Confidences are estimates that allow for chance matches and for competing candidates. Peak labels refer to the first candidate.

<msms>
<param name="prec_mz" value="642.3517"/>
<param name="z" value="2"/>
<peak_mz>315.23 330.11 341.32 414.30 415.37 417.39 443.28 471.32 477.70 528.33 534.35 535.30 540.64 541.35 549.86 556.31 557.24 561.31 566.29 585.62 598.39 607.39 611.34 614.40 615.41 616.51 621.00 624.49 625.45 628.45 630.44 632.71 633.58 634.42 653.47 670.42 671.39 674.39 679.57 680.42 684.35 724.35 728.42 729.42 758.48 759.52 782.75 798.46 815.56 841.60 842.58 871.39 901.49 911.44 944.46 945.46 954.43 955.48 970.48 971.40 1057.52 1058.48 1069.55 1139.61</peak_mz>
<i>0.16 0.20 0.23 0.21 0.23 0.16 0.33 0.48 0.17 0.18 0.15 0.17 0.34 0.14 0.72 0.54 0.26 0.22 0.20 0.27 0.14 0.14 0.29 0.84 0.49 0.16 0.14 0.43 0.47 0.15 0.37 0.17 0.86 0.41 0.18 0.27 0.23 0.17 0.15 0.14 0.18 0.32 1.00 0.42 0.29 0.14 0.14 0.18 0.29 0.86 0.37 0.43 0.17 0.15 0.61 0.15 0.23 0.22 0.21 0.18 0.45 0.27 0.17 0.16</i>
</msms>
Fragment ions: y5 = 614.40, y6 = 728.42, y7 = 841.60, y8 = 954.43, y9 = 1069.55, y9++ = 535.30, b3 = 330.11, b4 = 443.28, b5 = 556.31, b6 = 670.42, b6-NH3 = 653.47, a4 = 415.37, parent-H2O++ = 633.58, b5 M+1 = 557.24, y6 M+1 = 729.42, y7 M+1 = 842.58
Ranked matches:
- ITDILNPLDNR (99%)
Molecular formula: C55H94N16O19 | Calculated monoisotopic mass: 1282.6881 Da | Share of listed intensity explained: 36% | Backbone bonds with an ion: 5 of 10 | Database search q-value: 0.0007 | Precursor neutral mass: 1282.689 Da

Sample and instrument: Species in the dataset: Bathymodiolus thermophilus and Bathymodiolus azoricus. Recorded for this sample: material: gill tissue. The digesting enzyme was trypsin. Low-resolution MS/MS; allow 0.5 m/z on fragment masses.